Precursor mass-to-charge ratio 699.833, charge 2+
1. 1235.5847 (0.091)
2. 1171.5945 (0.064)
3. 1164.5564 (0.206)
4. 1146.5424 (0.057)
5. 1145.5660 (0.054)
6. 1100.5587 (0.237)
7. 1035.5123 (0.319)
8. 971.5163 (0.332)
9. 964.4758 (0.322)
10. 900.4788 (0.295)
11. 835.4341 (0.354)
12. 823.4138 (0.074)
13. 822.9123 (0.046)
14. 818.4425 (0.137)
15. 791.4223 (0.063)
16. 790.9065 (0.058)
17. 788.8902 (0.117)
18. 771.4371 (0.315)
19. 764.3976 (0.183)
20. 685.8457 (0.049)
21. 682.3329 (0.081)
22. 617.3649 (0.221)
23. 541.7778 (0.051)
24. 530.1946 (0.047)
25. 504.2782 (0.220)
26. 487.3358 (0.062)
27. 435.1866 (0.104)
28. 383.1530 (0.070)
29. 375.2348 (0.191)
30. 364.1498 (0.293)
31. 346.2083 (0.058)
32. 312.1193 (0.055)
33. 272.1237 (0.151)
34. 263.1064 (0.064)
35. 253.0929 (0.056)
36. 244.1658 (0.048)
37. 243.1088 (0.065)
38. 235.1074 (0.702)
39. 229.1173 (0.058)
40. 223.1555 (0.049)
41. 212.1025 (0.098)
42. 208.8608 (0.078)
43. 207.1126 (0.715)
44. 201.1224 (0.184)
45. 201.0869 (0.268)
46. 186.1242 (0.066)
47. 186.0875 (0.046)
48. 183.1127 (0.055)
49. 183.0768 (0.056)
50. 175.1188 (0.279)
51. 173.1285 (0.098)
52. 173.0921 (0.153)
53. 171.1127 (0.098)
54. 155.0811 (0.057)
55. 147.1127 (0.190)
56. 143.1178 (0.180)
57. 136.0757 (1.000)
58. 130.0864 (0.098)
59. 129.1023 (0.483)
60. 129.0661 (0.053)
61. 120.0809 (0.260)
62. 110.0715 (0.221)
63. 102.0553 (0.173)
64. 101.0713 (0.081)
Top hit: YAEAEAM[Oxidation]IESLR
Chance of being right: 99%
PTMs: oxidation on M7 | Chemical formula: C59H95N15O22S | Backbone bonds with an ion: 10 of 11 | From protein: Uncharacterized protein (pdam_00001018, A0A3M6T619)
Annotation:
- y1 +R, 175.1188
- y3 +SL, 375.2348
- y4 +E, 504.2782
- y5 +I, 617.3649
- y6 +M[Oxidation], 764.3976
- y7 +A, 835.4341
- y8 +E, 964.4758
- y9 +A, 1035.5123
- y10 +E, 1164.5564
- y11 +A, 1235.5847
- b2 +YA, 235.1074
- b3 +E, 364.1498
- b4 +A, 435.1866
- y7-CH4SO, 771.4371
- y8-CH4SO, 900.4788
- y9-CH4SO, 971.5163
- y10-CH4SO, 1100.5587
- y10-H2O, 1146.5424
- y11-CH4SO, 1171.5945
- a2, 207.1126
- AE-CO internal, 173.0921
- SL-CO internal, 173.1285
- AE-H2O internal, 183.0768
- SL-H2O internal, 183.1127
- AE internal, 201.0869
- SL internal, 201.1224
- AEA internal, 272.1237
- Imm-E, 102.0553
- Imm-Y, 136.0757

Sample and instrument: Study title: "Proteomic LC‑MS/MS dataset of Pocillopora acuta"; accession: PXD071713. The sample is from Pocillopora acuta. Conditions of this sample: material: whole larvae (pool of 10); time: stage 4 settler. Proteins were proteolysed with trypsin. Precursors were fragmented using HCD; instrument: Q Exactive HF.